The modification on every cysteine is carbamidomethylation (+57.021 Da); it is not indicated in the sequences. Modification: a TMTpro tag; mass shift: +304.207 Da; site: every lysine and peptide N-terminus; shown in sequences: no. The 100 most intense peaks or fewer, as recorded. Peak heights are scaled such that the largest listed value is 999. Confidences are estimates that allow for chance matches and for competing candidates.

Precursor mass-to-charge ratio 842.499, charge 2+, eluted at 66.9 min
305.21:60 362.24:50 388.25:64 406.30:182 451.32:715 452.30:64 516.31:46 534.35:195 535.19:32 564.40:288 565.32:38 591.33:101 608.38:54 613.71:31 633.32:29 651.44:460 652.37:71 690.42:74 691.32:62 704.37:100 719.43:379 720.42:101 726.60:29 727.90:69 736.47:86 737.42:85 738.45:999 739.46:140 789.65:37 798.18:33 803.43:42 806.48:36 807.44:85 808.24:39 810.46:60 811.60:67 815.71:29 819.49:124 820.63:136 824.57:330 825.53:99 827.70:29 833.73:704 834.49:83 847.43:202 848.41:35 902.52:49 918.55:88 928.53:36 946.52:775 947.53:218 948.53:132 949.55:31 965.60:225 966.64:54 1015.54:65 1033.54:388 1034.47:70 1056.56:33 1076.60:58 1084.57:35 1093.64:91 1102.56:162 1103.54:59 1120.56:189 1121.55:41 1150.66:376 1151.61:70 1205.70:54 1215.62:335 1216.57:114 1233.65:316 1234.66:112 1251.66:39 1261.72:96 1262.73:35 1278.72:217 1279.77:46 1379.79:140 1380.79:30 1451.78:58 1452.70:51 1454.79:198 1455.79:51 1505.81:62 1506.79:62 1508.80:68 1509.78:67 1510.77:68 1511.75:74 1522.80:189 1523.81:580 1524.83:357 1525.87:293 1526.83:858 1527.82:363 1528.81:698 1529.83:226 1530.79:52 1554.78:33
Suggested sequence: TQGQQVSSLK - secure, 99%
Modified residues: only the fixed ones; Elemental formula: C60[13C]14H128N16[15N]4O23; From protein: Enhancer of mRNA-decapping protein 3 (EDC3, Q96F86); Organism: Homo sapiens; Precursor neutral mass: 1682.983 Da
Ions assigned: {"406.30": "b1", "451.32": "y1", "452.30": "y1 isotope", "516.31": "b2-H2O", "534.35": "b2", "535.19": "b2 isotope", "564.40": "y2", "565.32": "y2 isotope", "591.33": "b3", "633.32": "y3-H2O", "651.44": "y3", "652.37": "y3 isotope", "719.43": "b4", "738.45": "y4", "739.46": "y4 isotope", "819.49": "y5-H2O or a5", "833.73": "p-H2O++", "847.43": "b5", "848.41": "b5 isotope", "918.55": "a6", "928.53": "b6-H2O", "946.52": "b6", "965.60": "y6", "966.64": "y6 isotope", "1015.54": "b7-H2O", "1033.54": "b7", "1034.47": "b7 isotope", "1076.60": "y7-NH3", "1093.64": "y7", "1102.56": "b8-H2O", "1120.56": "b8", "1121.55": "b8 isotope", "1150.66": "y8", "1151.61": "y8 isotope", "1205.70": "a9", "1215.62": "b9-H2O", "1216.57": "b9-H2O isotope", "1233.65": "b9", "1234.66": "b9 isotope", "1261.72": "y9-NH3", "1262.73": "y9-NH3 isotope", "1278.72": "y9", "1279.77": "y9 isotope"}

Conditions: The sample comes from Homo sapiens. Experimental condition: strain: HEK293; material: streptavidin pulldown of cell lysate; extract: biotinylated proteins (BASU proximity labelling, streptavidin enrichment); mixed conditions: ZIKV sfRNA-BoxB or control RNA motif, Zika virus or mock infection. The enzyme used for digestion was trypsin. The fragmentation method was CID, and the measurements were made on Q Exactive HF. Fragments were measured at unit resolution, so match them within 0.5 m/z.